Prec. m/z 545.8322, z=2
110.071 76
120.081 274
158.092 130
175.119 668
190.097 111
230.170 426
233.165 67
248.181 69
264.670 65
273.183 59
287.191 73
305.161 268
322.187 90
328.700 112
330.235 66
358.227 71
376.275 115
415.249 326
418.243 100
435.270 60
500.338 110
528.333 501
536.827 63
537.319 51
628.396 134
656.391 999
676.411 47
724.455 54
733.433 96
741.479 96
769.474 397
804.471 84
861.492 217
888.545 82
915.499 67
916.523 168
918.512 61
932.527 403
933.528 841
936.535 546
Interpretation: [TMT6plex]-GAGLQLFR 99%
Mods: a TMT 6/10/11-plex tag on the N-terminus | Chemical formula: C47[13C]4H84N13[15N]O12 | Precursor mass error: +0.1 ppm | Bonds covered: 7 of 7 | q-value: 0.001 | Observed mass: 1089.650 Da
Interpreted peaks:
110.071 76 n/a
120.081 274 immonium F
158.092 130 y(1)-NH3
175.119 668 y(1)
190.097 111 n/a
230.170 426 intact tag
233.165 67 n/a
248.181 69 n/a
264.670 65 n/a
273.183 59 n/a
287.191 73 b(1)
305.161 268 y(2)-NH3
322.187 90 y(2)
328.700 112 n/a
330.235 66 a(2)
358.227 71 b(2)
376.275 115 n/a
415.249 326 b(3)
418.243 100 y(3)-NH3
435.270 60 y(3)
500.338 110 a(4)
528.333 501 b(4)
536.827 63 prec-H2O++
537.319 51 prec-NH3++
628.396 134 a(5)
656.391 999 b(5)
676.411 47 y(5)
724.455 54 n/a
733.433 96 y(6)
741.479 96 a(6)
769.474 397 b(6)
804.471 84 y(7)
861.492 217 n/a
888.545 82 n/a
915.499 67 n/a
916.523 168 n/a
918.512 61 n/a
932.527 403 n/a
933.528 841 n/a
936.535 546 n/a

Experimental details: Species in the dataset: Homo sapiens and Mus musculus. Sample conditions: method: TMT isobaric labelling, high pH reversed-phase fractionation, nanoLC-MS/MS DDA; fraction: fraction 3. Proteins were digested with trypsin. MS/MS fragmentation: HCD.